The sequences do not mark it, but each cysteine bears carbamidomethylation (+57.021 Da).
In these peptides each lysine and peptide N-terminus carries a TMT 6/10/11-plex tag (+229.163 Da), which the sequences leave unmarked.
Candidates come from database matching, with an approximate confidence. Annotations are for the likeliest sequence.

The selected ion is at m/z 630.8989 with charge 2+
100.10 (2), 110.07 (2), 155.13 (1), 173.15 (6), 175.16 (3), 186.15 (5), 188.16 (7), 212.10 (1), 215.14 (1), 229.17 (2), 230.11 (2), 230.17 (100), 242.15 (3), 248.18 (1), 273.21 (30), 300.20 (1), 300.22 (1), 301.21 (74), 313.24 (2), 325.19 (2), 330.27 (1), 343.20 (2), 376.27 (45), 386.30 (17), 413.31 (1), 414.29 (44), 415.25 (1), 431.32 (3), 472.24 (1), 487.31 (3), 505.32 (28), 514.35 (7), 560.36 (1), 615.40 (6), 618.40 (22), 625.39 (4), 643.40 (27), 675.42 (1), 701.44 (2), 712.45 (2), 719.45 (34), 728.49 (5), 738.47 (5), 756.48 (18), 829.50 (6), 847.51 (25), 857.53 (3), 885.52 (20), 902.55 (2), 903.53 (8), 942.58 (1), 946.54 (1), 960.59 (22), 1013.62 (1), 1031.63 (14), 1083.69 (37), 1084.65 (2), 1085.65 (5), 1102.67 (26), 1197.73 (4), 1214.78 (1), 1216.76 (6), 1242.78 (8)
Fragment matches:
376.27 → y1
505.32 → y2
618.40 → y3
719.45 → y4
847.51 → y5
960.59 → y6
301.21 → b1
414.29 → b2
643.40 → b4
756.48 → b5
885.52 → b6
487.31 → y2-H2O
701.44 → y4-H2O
829.50 → y5-H2O
415.25 → y5-H2O++
942.58 → y6-H2O
625.39 → b4-H2O
738.47 → b5-H2O
273.21 → a1
386.30 → a2
514.35 → a3
615.40 → a4
728.49 → a5
857.53 → a6
212.10 → internal QT-H2O
215.14 → internal TL
230.11 → internal QT
242.15 → internal IQ
325.19 → internal IQT-H2O
343.20 → internal IQT
472.24 → internal QTLE
230.17 → intact tag
Putative IDs:
  AIQTLEK, very strong
Modifications: only the fixed ones; Elemental formula: C51[13C]8H103N11[15N]2O16; Monoisotopic mass: 1259.7855 Da; Mass error: -1.8 ppm; Matched intensity: 78%; Bonds covered: 6 of 6; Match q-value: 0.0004; Precursor neutral mass: 1259.783 Da

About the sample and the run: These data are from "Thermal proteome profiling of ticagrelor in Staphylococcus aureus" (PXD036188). Species of origin: Staphylococcus aureus. Recorded for this sample: tmt mix: ticagrelor doses and temperatures (2D thermal proteome profiling). Digest: trypsin. Mass spectrometer used: Q Exactive.